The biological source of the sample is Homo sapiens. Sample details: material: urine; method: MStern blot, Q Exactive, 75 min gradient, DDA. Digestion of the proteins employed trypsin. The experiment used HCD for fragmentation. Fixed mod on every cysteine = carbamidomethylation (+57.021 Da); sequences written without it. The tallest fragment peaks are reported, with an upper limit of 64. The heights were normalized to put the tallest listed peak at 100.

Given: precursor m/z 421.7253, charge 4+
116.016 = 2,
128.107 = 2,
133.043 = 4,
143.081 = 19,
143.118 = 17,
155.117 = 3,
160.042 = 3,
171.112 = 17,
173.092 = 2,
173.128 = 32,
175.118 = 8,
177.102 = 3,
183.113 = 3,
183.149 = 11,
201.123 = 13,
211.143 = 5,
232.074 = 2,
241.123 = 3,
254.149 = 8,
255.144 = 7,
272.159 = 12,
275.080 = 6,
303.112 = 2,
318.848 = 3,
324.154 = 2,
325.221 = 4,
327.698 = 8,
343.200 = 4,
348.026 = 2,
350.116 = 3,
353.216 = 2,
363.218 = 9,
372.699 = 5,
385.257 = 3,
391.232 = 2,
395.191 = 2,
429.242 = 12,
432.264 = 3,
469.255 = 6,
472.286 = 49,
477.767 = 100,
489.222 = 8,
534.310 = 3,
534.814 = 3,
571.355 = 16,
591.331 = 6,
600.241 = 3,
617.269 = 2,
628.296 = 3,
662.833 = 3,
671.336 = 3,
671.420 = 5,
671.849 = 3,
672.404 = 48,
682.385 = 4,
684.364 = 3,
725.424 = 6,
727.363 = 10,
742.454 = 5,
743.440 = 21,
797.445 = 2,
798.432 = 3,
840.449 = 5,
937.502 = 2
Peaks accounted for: 175.118: y_1, 489.222: y_4, 372.699: y_6 2+, 429.242: y_7 2+, 477.767: y_8 2+, 318.848: y_8 3+, 534.310: y_9 2+, 591.331: y_10 2+, 201.123: b_2, 272.159: b_3, 343.200: b_4, 617.269: b_6, 628.296: y_5-NH3, 727.363: y_6-NH3, 840.449: y_7-NH3, 937.502: y_8-NH3, 469.255: y_8-NH3 2+, 662.833: y_11-NH3 2+, 183.113: b_2-H2O, 254.149: b_3-H2O, 600.241: b_6-NH3, 173.128: a_2, 143.081: int(AA), 143.118: int(VA-CO), 171.112: int(VA), 183.149: int(LP-CO), 211.143: int(LP), 232.074: int(AC), 275.080: int(CN), 303.112: int(AAC), 133.043: imm C(cam), 534.814: y_9 2+ iso1
Candidates:
  TVAACNLPIVRGPCR [99%]
Precursor error: +0.7 ppm
Matched intensity: 59%
Bond coverage: 10 of 14
From protein: Protein AMBP (AMBP, P02760)
Position in protein: 283-297
Observed mass: 1682.872 Da